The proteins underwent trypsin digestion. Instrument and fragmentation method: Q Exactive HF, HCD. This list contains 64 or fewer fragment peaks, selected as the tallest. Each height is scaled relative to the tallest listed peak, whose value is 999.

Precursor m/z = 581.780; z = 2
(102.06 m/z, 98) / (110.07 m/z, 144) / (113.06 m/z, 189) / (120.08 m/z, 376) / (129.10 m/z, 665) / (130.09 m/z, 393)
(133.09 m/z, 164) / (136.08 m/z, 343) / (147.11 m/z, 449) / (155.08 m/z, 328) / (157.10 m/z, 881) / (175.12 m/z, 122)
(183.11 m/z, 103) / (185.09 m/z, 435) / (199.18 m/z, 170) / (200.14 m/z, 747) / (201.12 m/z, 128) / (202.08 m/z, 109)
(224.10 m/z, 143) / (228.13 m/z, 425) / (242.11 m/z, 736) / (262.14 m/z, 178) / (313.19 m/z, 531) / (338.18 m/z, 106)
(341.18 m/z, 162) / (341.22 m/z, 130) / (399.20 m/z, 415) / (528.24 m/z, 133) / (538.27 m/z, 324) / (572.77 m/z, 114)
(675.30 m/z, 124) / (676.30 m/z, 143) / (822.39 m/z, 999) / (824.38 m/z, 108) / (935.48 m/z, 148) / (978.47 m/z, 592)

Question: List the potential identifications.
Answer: SPGVFFEHDK [firm, 99%]

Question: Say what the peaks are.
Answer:
157.10: a2
242.11: b3
129.10: y1-H2O
978.47: y8
313.19: a4
147.11: y1
185.09: b2
399.20: y3
130.09: y1-NH3
120.08: immonium F
155.08: PG internal
538.27: y9(2+)
262.14: y2
341.18: b4
110.07: immonium H
224.10: b3-H2O
528.24: y4
675.30: y5
572.77: prec-H2O(2+)
102.06: immonium E

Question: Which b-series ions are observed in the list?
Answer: b2, b3 and b4.